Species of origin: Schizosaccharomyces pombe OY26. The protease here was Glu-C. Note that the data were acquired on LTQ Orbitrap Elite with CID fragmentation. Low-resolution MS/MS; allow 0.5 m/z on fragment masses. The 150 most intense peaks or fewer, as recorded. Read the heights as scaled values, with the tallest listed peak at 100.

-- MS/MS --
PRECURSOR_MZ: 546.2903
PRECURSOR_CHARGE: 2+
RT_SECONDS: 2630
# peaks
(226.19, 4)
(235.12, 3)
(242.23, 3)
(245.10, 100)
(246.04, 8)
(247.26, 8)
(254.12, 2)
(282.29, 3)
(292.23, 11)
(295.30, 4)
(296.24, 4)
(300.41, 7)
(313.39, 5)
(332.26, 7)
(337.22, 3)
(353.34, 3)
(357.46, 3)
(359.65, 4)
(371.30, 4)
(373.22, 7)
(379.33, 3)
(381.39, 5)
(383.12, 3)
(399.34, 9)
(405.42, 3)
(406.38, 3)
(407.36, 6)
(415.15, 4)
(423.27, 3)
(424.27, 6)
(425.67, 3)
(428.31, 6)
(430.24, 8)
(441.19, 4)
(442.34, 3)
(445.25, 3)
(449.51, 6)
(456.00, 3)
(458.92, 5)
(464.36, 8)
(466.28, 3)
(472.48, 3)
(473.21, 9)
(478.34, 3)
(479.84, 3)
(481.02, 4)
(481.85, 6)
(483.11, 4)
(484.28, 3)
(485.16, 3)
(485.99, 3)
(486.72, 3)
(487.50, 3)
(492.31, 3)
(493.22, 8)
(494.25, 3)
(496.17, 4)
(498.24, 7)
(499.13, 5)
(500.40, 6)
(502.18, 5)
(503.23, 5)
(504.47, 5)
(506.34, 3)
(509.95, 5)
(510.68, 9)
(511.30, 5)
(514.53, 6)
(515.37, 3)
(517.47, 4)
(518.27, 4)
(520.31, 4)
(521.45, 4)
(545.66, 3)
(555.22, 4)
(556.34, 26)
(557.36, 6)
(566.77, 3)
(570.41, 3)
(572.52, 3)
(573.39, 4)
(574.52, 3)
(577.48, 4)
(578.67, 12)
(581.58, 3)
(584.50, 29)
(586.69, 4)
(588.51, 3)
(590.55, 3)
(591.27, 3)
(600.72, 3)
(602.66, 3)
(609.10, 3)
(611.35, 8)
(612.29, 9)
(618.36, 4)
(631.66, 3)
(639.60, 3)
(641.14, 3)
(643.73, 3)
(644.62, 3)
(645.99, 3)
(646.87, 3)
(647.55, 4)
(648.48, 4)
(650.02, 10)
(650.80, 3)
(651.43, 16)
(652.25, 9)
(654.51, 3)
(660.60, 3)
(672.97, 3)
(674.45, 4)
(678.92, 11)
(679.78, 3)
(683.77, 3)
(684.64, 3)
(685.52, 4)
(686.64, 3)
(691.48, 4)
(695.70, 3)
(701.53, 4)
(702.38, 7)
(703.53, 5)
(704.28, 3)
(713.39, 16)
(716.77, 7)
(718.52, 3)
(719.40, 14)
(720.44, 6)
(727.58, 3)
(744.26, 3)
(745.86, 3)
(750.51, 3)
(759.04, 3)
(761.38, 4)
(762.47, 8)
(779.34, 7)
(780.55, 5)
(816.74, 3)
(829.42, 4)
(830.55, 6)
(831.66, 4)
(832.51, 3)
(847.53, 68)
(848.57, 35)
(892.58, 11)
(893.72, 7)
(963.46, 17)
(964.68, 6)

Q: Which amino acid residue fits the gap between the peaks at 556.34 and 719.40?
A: The spacing comes out at 163.06. That corresponds to tyrosine (Y), residue mass 163.06.

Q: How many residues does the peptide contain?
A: 9 residues in total.

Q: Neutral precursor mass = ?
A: Computed: 1090.566 Da. Method: (m/z − 1.00728) × 2.

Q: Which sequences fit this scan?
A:
#1 KALQDYKPE	99%

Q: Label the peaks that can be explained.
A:
mz,ion
245.10,y2
296.24,b3-NH3
373.22,y3
423.27,b4-H2O
556.34,b5
557.36,b5 M+1
651.43,y5
702.38,b6-NH3
719.40,b6
720.44,b6 M+1
761.38,y6-H2O
779.34,y6
847.53,b7
848.57,b7 M+1
892.58,y7
893.72,y7 M+1
963.46,y8

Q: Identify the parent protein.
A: Probable 26S proteasome regulatory subunit rpn6 (rpn6, Q9P7S2), residues 302 to 310.

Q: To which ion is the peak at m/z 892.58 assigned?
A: The m/z 892.58 peak is y7, meaning the last 7 residues (LQDYKPE), charge 1+.